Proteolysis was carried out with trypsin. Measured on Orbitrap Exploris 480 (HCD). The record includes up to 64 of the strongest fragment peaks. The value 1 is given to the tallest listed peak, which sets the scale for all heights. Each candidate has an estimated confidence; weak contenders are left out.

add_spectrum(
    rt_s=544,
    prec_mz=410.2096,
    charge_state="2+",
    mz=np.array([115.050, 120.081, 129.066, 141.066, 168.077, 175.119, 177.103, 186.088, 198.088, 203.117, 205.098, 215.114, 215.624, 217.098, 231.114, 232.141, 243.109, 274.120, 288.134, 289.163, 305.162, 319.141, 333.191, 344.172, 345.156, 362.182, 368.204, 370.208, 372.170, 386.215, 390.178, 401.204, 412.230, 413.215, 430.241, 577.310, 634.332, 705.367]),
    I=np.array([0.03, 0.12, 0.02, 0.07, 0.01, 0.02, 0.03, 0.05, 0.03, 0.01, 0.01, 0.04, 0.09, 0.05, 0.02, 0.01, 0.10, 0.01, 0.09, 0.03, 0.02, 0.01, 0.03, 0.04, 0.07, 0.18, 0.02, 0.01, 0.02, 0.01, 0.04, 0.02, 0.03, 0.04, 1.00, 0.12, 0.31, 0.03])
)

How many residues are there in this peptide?
Its length is 9 residues.

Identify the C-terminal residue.
R, arginine.

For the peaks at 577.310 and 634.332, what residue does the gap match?
The interval measures 57.022 and matches glycine (G), residue mass 57.021.

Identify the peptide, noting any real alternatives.
GGAGFPTGR
Confidence in the match: 99%

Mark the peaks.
{"115.050": "b2", "120.081": "imm F", "129.066": "internal GA", "168.077": "b3-H2O", "175.119": "y1", "177.103": "internal GF-CO", "186.088": "b3", "205.098": "internal GF", "215.114": "y2-NH3", "215.624": "y4 2+", "232.141": "y2", "243.109": "b4", "333.191": "y3", "362.182": "a5", "372.170": "b5-H2O", "390.178": "b5", "401.204": "precursor-H2O 2+", "412.230": "y4-H2O", "413.215": "y4-NH3", "430.241": "y4", "577.310": "y5", "634.332": "y6", "705.367": "y7"}

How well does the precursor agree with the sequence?
Since the calculated m/z is 410.2090, the error works out to +1.4 ppm.

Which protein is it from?
NADH-quinone oxidoreductase subunit F (SAMN02745218_01696, A0A1M4ZTC4, Desulfofundulus australicus), residues 191 to 199 (not unique: other genes encoding it, 7).

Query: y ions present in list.
y1, y2, y3, y4, y5, y6 and y7.